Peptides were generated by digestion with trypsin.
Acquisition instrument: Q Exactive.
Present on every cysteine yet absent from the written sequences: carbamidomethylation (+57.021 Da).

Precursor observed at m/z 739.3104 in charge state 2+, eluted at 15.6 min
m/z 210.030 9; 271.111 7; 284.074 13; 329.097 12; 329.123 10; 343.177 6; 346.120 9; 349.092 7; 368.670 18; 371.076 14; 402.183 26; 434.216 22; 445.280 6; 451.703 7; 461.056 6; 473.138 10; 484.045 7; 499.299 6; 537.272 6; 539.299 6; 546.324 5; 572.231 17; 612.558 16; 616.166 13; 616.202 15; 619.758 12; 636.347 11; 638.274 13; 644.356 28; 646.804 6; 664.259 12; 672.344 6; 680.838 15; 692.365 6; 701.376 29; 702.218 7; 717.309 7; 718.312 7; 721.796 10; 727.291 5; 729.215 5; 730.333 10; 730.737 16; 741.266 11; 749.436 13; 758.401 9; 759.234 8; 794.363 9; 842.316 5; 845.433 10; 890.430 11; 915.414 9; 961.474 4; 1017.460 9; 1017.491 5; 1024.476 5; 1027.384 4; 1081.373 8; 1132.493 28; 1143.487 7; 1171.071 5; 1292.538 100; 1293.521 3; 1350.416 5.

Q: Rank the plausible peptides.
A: NACN(+0.98)GDSGGPLVCR (confident)

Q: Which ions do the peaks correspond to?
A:
  1292.538 y12
  701.376 y6
  644.356 y5
  1132.493 y11
  434.216 y3
  616.166 b6-17
  329.097 b3-17
  845.433 y8
  758.401 y7
  346.120 b3
  759.234 b8-18
  702.218 b7-18
  1143.487 b12
  1017.491 y10
  1027.384 b11-17

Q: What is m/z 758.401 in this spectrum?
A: It is y7 at m/z 758.401: the last 7 residues (GGPLVCR), charge 1+.

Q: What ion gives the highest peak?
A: mz=1292.538; ion=y12; description=the last 12 residues (CNGDSGGPLVCR), charge 1+

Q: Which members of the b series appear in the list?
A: b3 and b12.